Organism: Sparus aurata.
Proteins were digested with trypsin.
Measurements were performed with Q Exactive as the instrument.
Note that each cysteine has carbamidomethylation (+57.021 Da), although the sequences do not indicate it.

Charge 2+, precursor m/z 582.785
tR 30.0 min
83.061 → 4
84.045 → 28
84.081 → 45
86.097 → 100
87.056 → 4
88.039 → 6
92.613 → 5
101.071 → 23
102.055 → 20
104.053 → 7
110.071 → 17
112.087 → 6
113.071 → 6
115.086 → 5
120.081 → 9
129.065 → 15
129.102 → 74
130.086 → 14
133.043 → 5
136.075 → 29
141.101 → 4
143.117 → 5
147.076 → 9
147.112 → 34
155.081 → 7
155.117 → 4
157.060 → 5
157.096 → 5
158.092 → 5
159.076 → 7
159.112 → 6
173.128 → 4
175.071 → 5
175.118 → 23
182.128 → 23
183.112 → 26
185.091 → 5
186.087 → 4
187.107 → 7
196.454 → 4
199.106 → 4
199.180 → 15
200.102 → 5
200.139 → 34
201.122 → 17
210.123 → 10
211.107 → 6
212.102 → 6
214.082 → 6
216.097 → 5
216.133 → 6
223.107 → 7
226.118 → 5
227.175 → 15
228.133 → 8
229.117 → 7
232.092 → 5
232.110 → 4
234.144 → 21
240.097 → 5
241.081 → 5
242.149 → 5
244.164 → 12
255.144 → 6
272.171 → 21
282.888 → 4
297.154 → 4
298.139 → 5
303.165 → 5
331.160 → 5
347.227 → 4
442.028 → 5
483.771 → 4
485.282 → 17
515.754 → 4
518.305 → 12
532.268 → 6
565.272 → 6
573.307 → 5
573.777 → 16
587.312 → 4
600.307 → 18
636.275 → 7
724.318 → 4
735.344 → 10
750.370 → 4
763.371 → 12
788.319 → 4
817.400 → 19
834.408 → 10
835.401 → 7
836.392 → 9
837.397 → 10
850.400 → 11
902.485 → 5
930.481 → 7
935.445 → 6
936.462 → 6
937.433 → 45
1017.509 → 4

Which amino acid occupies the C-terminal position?
Arginine, symbol R.

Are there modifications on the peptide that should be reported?
No.

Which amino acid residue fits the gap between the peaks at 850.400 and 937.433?
Subtraction gives 87.033, which matches the residue mass of serine (S) (87.032).

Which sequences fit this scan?
  QVSSYDNVPR, probability 0.99

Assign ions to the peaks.
mz,ion
175.118,y1 +R
272.171,y2 +P
485.282,y4 +NV
600.307,y5 +D
763.371,y6 +Y
850.400,y7 +S
937.433,y8 +S
228.133,b2 +QV
158.092,y1-NH3
255.144,y2-NH3
210.123,b2-H2O
211.107,b2-NH3
297.154,b3-H2O
298.139,b3-NH3
101.071,a1
200.139,a2
573.777,parent-H2O++
84.045,imm Q-NH3
87.056,imm N
88.039,imm D
112.087,imm R-NH3
136.075,imm Y

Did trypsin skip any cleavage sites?
No.

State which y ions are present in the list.
y1, y2, y4, y5, y6, y7 and y8.